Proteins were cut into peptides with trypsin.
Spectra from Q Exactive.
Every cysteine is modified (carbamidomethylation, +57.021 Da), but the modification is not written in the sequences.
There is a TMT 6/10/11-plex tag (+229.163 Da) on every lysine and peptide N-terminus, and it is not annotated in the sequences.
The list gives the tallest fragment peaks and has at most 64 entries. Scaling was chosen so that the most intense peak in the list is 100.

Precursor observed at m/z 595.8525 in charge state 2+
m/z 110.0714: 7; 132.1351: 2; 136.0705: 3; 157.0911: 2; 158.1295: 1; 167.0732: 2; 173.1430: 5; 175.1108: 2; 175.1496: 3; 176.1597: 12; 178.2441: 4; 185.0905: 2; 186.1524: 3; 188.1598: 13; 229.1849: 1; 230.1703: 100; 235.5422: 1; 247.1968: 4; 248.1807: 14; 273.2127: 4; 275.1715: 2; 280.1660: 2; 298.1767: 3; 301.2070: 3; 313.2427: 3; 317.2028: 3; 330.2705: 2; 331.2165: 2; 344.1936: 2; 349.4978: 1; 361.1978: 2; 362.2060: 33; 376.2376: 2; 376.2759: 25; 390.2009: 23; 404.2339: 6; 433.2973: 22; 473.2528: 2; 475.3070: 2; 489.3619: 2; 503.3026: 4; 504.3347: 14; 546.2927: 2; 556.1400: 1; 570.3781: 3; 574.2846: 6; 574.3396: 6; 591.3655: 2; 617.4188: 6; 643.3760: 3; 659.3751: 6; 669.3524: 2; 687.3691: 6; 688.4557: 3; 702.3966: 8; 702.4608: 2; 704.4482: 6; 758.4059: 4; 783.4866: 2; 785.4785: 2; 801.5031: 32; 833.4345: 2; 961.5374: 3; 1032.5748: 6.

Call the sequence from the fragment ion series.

Given a precursor m/z of 595.8525 and a charge of 2+, the neutral mass equals 1189.690 Da.

Starting from water plus a proton (19.018), the y series reads from the C-terminus:
y1 376.2759: +357.2581 = K(+229.16)
y2 433.2973: +57.0214 = G
y3 504.3347: +71.0374 = A
y4 617.4188: +113.0841 = L/I
y5 704.4482: +87.0294 = S
y6 801.5031: +97.0549 = P
From the last y ion up to MH+: 389.19 = C(+57.02) with the terminal +229.16

b fragments, read from the N-terminus, starting with one proton (1.007):
b1 390.2009: +389.1936 = C(+57.02) with the terminal +229.16
b3 574.2846: +184.0837 = a gap (could be P + S, in either order)
b4 687.3691: +113.0845 = L/I
b5 758.4059: +71.0368 = A
What remains between the final b ion and the whole peptide (MH+, less water)? 414.28 = a gap (could be G + K(+229.16), in either order)

The peptide assignment is CPSLAGK, for which the calculated mass is 1189.689 Da. The masses do not tell L from I, so that choice is not read from the ladders.

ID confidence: 99%
Peak annotations:
ion	m/z
PS internal	185.0905
cleaved tag	230.1703
PSL-H2O internal	280.1660
PSL internal	298.1767
a1	362.2060
y1	376.2759
b1	390.2009
y2	433.2973
y3	504.3347
a3	546.2927
b3	574.2846
y4	617.4188
a4	659.3751
b4-H2O	669.3524
b4	687.3691
y5	704.4482
b5	758.4059
y6-H2O	783.4866
y6	801.5031